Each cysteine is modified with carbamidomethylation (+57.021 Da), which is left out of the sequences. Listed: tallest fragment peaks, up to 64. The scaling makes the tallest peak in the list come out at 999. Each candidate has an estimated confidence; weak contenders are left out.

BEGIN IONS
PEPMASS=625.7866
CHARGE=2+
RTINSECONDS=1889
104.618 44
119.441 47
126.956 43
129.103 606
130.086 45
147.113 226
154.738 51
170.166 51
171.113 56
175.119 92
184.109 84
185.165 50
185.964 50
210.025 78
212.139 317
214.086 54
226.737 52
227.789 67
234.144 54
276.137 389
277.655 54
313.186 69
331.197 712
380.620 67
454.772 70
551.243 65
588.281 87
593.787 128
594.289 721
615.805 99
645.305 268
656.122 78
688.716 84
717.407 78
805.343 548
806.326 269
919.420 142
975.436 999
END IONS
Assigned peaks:
129.10 y1-H2O+
130.09 y1-NH3+
147.11 y1+
171.11 int(GI)
212.14 b2-CH4SO+
234.14 y2+
276.14 b2+
313.19 y3-H2O+
331.20 y3+
588.28 y5+
593.79 p-CH4SO++
645.31 y6+
975.44 y9+
Likeliest peptide: M[+15.9949]KGICGPCPSK
Posterior probability: 0.99
Runners-up: none
Mods: oxidation on M1 | Elemental formula: C50H87N15O16S3 | Precursor error: -2.5 ppm | Cleavages seen: 6 of 10 | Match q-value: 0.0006 | Precursor neutral mass: 1249.559 Da | Order not shown by the fragments: M1-K2, G3-C5, P7-C8

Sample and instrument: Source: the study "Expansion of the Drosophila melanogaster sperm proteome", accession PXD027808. The sample was sourced from Drosophila melanogaster. Enzymatic digestion was performed using trypsin. Recorded on Q Exactive.